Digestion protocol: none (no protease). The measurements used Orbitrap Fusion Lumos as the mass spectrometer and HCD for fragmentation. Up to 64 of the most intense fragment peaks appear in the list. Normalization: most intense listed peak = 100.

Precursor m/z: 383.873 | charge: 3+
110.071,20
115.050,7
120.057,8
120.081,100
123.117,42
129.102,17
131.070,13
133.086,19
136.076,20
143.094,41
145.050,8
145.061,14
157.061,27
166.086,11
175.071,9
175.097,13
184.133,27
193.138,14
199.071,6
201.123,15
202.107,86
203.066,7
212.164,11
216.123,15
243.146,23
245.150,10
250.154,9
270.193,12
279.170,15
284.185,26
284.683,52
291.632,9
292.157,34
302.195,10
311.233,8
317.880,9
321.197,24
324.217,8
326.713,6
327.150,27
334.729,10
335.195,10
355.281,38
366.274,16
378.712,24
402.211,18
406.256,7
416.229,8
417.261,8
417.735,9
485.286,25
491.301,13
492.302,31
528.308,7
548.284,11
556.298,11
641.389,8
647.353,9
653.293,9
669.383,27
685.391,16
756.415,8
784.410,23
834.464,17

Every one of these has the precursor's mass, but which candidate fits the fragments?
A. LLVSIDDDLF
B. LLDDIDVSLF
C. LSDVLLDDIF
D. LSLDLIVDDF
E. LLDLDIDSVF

Choose C, LSDVLLDDIF. Count of matched b and y ions: 4 for A, 3 for B, 7 for C, 2 for D and 1 for E.

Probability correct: 0.99
Peak annotations:
120.08 → imm F
834.46 → y7
201.12 → b2
279.17 → y2
166.09 → y1
756.42 → b7
641.39 → b6
528.31 → b5